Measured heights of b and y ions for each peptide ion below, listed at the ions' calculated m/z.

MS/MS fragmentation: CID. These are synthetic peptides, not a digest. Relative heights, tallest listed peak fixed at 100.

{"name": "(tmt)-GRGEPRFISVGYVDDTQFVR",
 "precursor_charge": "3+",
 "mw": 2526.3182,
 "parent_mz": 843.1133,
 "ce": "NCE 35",
 "mzs": [421.26,441.76,443.29,500.31,515.29,549.31,571.78,615.35,629.36,650.36,664.89,726.41,749.88,765.39,774.93,823.41,824.46,880.42,882.51,901.47,939.49,949.99,979.48,990.01,1014.51,1043.02,1054.04,1121.07,1127.58,1142.66,1177.11,1199.57,1298.64,1385.67,1645.82],
 "intensities": [2,4,3,5,1,2,2,2,35,37,3,1,1,22,4,11,4,4,38,2,46,100,5,1,2,5,7,2,9,2,9,6,2,3,1],
 "annotation": ["y_3","b_6^2+","b_2","b_3","b_7^2+","y_4","y_9^2+","b_9^2+","b_4","y_5","b_10^2+","b_5","y_13^2+","y_6","b_12^2+","y_14^2+","b_13^2+","y_7","b_6","y_15^2+","b_15^2+","y_16^2+","y_8","b_16^2+","y_17^2+","y_18^2+","b_17^2+","y_19^2+","b_18^2+","b_8","b_19^2+","y_10","y_11","y_12","y_14"]}

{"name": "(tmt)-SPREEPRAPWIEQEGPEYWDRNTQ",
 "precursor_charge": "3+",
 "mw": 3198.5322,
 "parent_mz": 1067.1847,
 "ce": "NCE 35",
 "mzs": [414.26,518.27,541.30,570.36,576.82,633.30,699.40,718.39,761.83,774.93,819.37,828.44,839.45,903.48,968.00,975.93,982.44,996.51,1024.46,1045.04,1081.60,1109.56,1186.56,1191.09,1208.53,1249.69,1251.08,1265.55,1284.13,1315.60,1341.64,1394.60,1442.18,1522.66,1651.70],
 "intensities": [2,19,4,5,2,2,10,3,1,5,3,45,22,6,33,2,13,6,11,2,1,20,100,5,3,2,3,24,3,3,59,3,1,5,2],
 "annotation": ["b_2","y_4","b_7^2+","b_3","b_8^2+","y_5","b_4","b_10^2+","y_12^2+","b_11^2+","y_6","b_5","b_12^2+","b_13^2+","b_14^2+","y_15^2+","y_7","b_15^2+","y_16^2+","b_16^2+","b_7","b_17^2+","y_19^2+","b_18^2+","y_9","b_9","y_20^2+","y_10","b_19^2+","y_21^2+","b_20^2+","y_11","y_23^2+","y_12","y_13"]}

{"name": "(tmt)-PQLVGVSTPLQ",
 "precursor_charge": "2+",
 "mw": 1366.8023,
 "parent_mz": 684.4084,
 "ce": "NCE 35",
 "mzs": [260.16,357.21,455.28,458.26,545.29,568.37,644.36,667.43,701.38,724.46,800.45,823.52,910.56,913.54,1011.60,1108.66,1221.74],
 "intensities": [3,71,7,18,40,7,10,38,17,4,4,74,16,16,100,2,19],
 "annotation": ["y_2","y_3","b_2","y_4","y_5","b_3","y_6","b_4","y_7","b_5","y_8","b_6","b_7","y_9","b_8","b_9","b_10"]}

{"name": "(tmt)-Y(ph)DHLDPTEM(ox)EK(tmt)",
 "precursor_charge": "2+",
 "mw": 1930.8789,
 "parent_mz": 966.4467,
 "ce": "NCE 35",
 "mzs": [376.28,473.20,490.25,505.32,588.23,652.35,725.29,781.40,838.37,882.44,953.40,979.50,1094.52,1207.61,1280.54,1344.67,1427.58,1459.69,1556.62],
 "intensities": [8,7,1,3,61,9,9,3,16,2,100,100,14,4,17,31,1,2,4],
 "annotation": ["y_1","b_1","y_6^2+","y_2","b_2","y_3","b_3","y_4","b_4","y_5","b_5","y_6","y_7","y_8","b_8","y_9","b_9","y_10","b_10"]}

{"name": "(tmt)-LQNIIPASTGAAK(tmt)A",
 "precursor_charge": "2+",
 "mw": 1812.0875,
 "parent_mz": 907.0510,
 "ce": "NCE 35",
 "mzs": [343.25,447.31,471.31,518.35,558.33,585.36,589.39,646.41,671.90,698.44,747.46,811.52,834.49,862.53,979.61,1002.58,1066.65,1115.66,1167.69,1228.75,1295.75,1342.79,1366.79,1470.85],
 "intensities": [5,5,6,5,1,22,2,6,4,48,5,82,8,26,3,100,2,28,1,5,3,6,3,5],
 "annotation": ["b_1","y_2","b_2","y_3","y_10^2+","b_3","y_4","y_5","y_12^2+","b_4","y_6","b_5","y_7","b_13^2+","b_7","y_9","b_8","y_10","b_9","y_11","b_11","y_12","b_12","y_13"]}

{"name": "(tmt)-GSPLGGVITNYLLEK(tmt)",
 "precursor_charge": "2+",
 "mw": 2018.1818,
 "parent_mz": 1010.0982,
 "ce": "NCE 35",
 "mzs": [287.19,374.22,376.28,471.28,505.32,555.32,584.36,618.40,641.38,698.40,718.42,731.49,774.96,797.47,823.49,867.01,894.55,910.56,1011.60,1109.64,1125.65,1222.72,1288.71,1321.79,1378.81,1401.79,1435.84,1514.88,1548.92,1643.92,1645.97,1733.00],
 "intensities": [3,39,51,5,44,2,49,50,42,58,1,41,9,99,8,2,37,72,6,100,30,85,41,21,45,40,71,32,6,40,48,5],
 "annotation": ["b_1","b_2","y_1","b_3","y_2","y_7^2+","b_4","y_3","b_5","b_6","y_11^2+","y_4","y_12^2+","b_7","y_13^2+","y_14^2+","y_5","b_8","b_9","y_7","b_10","y_8","b_11","y_9","y_10","b_12","y_11","b_13","y_12","b_14","y_13","y_14"]}

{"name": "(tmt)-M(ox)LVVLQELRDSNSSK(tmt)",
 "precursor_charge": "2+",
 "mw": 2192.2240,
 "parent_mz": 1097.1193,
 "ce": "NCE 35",
 "mzs": [376.28,377.21,463.31,490.29,550.34,568.32,589.36,664.38,688.43,696.87,721.92,751.41,753.41,765.43,801.51,802.94,822.45,852.48,865.97,866.44,909.02,909.49,929.57,1022.54,1058.61,1135.63,1171.70,1264.67,1327.80,1392.73,1442.82,1505.81,1529.86,1604.88,1643.90,1703.95,1730.93,1817.03,1817.96],
 "intensities": [24,7,7,7,9,4,9,9,11,2,2,100,4,4,9,9,4,15,15,28,9,20,9,26,35,35,4,15,13,11,50,17,2,20,7,11,7,11,17],
 "annotation": ["y_1","b_1","y_2","b_2","y_3","y_8^2+","b_3","y_4","b_4","y_10^2+","b_10^2+","y_5","y_11^2+","b_11^2+","b_5","y_12^2+","b_12^2+","y_13^2+","b_13^2+","y_6","y_14^2+","b_14^2+","b_6","y_7","b_7","y_8","b_8","y_9","b_9","y_10","b_10","y_11","b_11","y_12","b_12","y_13","b_13","y_14","b_14"]}

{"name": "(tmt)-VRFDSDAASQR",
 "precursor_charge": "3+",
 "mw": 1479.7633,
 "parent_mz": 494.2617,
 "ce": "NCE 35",
 "mzs": [175.12,243.17,303.18,374.22,390.21,417.74,461.25,475.25,510.77,532.28,546.29,589.80,632.41,647.31,653.83,734.34,996.44],
 "intensities": [5,5,2,100,5,5,9,99,7,48,16,7,1,4,16,33,2],
 "annotation": ["y_1","b_2^2+","y_2","b_4^2+","y_3","b_5^2+","y_4","b_6^2+","b_7^2+","y_5","b_8^2+","b_9^2+","b_3","y_6","b_10^2+","y_7","y_9"]}